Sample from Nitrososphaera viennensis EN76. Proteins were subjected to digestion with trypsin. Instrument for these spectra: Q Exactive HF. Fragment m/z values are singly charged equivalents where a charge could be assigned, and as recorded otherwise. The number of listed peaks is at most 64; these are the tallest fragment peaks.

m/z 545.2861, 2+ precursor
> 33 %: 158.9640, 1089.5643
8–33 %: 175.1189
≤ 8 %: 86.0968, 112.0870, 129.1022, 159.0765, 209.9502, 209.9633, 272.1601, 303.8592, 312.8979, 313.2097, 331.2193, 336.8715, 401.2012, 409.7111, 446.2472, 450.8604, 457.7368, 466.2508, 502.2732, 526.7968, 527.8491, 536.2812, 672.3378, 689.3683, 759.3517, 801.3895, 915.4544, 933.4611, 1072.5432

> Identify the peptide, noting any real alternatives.
SALEKDDRR
Probability correct: 0.99

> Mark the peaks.
- parent, 1089.5643
- y1, 175.1189
- y2, 331.2193
- b7, 759.3517
- L/I immonium, 86.0968
- parent-H2O++, 536.2812
- y5, 689.3683
- b2, 159.0765
- y7++, 466.2508
- b3, 272.1601
- y7-NH3++, 457.7368
- y3, 446.2472
- R-NH3 immonium, 112.0870
- y2-H2O, 313.2097
- b8, 915.4544
- y6++, 409.7111
- y6-NH3, 801.3895
- b4, 401.2012
- y5-NH3, 672.3378